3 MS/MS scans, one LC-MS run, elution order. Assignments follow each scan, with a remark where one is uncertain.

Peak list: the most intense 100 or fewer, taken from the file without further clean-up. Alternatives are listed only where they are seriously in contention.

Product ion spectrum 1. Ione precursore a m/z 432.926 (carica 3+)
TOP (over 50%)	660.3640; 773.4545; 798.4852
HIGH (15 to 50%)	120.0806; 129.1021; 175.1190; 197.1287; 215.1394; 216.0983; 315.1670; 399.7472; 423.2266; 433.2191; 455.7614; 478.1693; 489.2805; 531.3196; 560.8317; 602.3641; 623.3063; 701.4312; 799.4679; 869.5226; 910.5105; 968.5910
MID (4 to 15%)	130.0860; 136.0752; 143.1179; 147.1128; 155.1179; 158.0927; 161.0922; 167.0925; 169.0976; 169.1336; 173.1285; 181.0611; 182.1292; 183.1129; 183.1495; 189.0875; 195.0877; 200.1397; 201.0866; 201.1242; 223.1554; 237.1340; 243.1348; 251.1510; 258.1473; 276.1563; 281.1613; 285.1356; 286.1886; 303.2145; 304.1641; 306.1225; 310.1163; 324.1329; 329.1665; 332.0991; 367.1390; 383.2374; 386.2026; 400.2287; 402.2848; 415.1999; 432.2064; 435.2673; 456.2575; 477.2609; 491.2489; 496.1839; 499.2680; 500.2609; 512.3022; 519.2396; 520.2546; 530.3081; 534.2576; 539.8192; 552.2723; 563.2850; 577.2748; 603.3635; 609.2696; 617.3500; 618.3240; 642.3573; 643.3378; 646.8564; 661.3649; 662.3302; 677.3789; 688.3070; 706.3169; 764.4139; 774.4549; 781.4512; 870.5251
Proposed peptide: LSQVAPVLK(+57.02)ER (likely)
Precursor neutral mass: 1295.756 Da
Assigned peaks: 798.4852 -> y6, 602.3641 -> y4, 399.7472 -> y6²⁺, 869.5226 -> y7, 175.1190 -> y1, 701.4312 -> y5, 489.2805 -> y3, 968.5910 -> y8, 315.1670 -> internal SQV, 173.1285 -> a2, 435.2673 -> y7²⁺, 201.1242 -> b2, 304.1641 -> y2, 183.1129 -> b2-H2O, 870.5251 -> y7+i, 386.2026 -> internal SQVA, 539.8192 -> y9-H2O²⁺, 603.3635 -> y4+i, 158.0927 -> y1-NH3

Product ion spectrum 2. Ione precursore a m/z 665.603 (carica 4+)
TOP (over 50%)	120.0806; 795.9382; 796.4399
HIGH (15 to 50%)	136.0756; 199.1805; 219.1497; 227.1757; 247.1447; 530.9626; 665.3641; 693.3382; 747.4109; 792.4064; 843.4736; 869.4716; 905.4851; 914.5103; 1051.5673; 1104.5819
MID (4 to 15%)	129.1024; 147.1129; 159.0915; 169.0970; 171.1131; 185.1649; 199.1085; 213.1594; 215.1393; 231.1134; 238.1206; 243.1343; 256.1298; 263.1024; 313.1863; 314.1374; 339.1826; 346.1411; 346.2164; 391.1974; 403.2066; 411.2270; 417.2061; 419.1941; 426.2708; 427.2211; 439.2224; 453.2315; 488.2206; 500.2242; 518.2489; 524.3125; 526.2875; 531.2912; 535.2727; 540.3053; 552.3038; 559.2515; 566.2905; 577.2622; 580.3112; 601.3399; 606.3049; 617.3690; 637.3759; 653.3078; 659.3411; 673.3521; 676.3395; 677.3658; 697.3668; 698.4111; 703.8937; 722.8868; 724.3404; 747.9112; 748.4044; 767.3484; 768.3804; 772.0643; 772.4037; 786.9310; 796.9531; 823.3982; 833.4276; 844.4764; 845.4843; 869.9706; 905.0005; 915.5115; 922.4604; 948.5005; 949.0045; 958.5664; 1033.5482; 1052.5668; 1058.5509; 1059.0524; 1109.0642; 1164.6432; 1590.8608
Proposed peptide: VFVPTGYSAFPSEILHAPEK(+57.02)WVK (very likely)
Calculated mass: 2658.3846 Da | Bonds covered: 17 of 22 | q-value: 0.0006 | Precursor neutral mass: 2658.383 Da
Assigned peaks: 795.9382 -> y13²⁺, 120.0806 -> Imm-F, 796.4399 -> y13²⁺+i, 247.1447 -> b2, 843.4736 -> y6, 219.1497 -> a2, 1051.5673 -> y8, 914.5103 -> y7, 530.9626 -> y13³⁺, 869.4716 -> y14²⁺, 747.4109 -> y12²⁺, 136.0756 -> Imm-Y, 227.1757 -> internal IL, 199.1805 -> internal IL-CO, 1164.6432 -> y9, 948.5005 -> y16²⁺, 1033.5482 -> y8-H2O, 427.2211 -> internal PSEI, 159.0915 -> Imm-W, 419.1941 -> internal PTGY, 922.4604 -> b9, 314.1374 -> internal PSE, 869.9706 -> y14²⁺+i, 772.4037 -> y20³⁺+i, 601.3399 -> b6, 256.1298 -> internal PTG, 844.4764 -> y6+i, 677.3658 -> internal PSEILH, 905.0005 -> y15²⁺, 1052.5668 -> y8+i, 526.2875 -> y8²⁺, 915.5115 -> y7+i, 1590.8608 -> y13, 772.0643 -> y20³⁺, 1109.0642 -> y19²⁺, 1058.5509 -> y18²⁺, 243.1343 -> internal EI, 171.1131 -> internal PT-CO, 199.1085 -> internal PT, 540.3053 -> internal PSEIL, 833.4276 -> b8-H2O, 215.1393 -> internal EI-CO, 949.0045 -> y16²⁺+i, 747.9112 -> y12²⁺+i, 577.2622 -> internal PTGYSA, 786.9310 -> y13-H2O²⁺, 1059.0524 -> y18²⁺+i, 147.1129 -> y1, 346.2164 -> b3, 169.0970 -> internal AP, 617.3690 -> y4, 129.1024 -> y1-H2O, 238.1206 -> internal PTG-H2O, 697.3668 -> internal PEK(+57.02)WV, 703.8937 -> y11²⁺

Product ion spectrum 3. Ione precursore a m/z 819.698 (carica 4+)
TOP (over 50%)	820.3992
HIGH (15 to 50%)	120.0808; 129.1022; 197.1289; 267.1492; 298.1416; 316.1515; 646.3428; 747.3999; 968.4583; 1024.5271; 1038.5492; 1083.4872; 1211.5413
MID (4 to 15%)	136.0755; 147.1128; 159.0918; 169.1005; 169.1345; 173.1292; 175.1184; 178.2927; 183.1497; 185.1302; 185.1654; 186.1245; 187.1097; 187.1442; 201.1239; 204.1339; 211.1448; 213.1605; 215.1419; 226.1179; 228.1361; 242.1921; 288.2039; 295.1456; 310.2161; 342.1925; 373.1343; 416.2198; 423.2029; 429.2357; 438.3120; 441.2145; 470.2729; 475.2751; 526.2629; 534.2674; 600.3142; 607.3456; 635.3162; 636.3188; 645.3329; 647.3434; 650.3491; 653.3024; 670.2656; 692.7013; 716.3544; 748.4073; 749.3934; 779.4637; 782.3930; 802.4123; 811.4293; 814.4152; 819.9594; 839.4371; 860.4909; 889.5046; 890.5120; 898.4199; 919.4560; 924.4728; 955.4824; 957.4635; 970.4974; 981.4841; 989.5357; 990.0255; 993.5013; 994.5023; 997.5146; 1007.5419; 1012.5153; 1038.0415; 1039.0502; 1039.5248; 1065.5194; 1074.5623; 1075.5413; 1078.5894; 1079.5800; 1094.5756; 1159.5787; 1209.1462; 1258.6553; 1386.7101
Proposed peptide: FFQPVLKPMLPPDAFQGK(+57.02)VAFITGGGTGLGK (toss-up)
Precursor neutral mass: 3274.763 Da
Assigned peaks: 120.0808 -> Imm-F, 747.3999 -> y9, 267.1492 -> a2, 129.1022 -> y1-H2O, 646.3428 -> y8, 1038.0415 -> y21²⁺, 748.4073 -> y9+i, 295.1456 -> b2, 1078.5894 -> y12, 1007.5419 -> y11, 147.1128 -> y1, 647.3434 -> y8+i, 860.4909 -> b7, 423.2029 -> b3, 989.5357 -> y20²⁺, 1094.5756 -> y22²⁺, 470.2729 -> b8-H2O²⁺, 839.4371 -> y17-NH3²⁺, 186.1245 -> y2-H2O, 187.1097 -> y2-NH3, 228.1361 -> internal GLG, 204.1339 -> y2

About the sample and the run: The sample is from Mus musculus. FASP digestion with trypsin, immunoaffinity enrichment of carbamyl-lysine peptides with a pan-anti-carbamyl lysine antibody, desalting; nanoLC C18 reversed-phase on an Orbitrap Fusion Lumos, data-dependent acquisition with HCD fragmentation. Recorded for this sample: material: liver; extract: carbamyl-lysine peptide immunoenrichment. Enzymatic digestion was performed using trypsin. Instrument used: Orbitrap Fusion Lumos. Fragmentation used: HCD.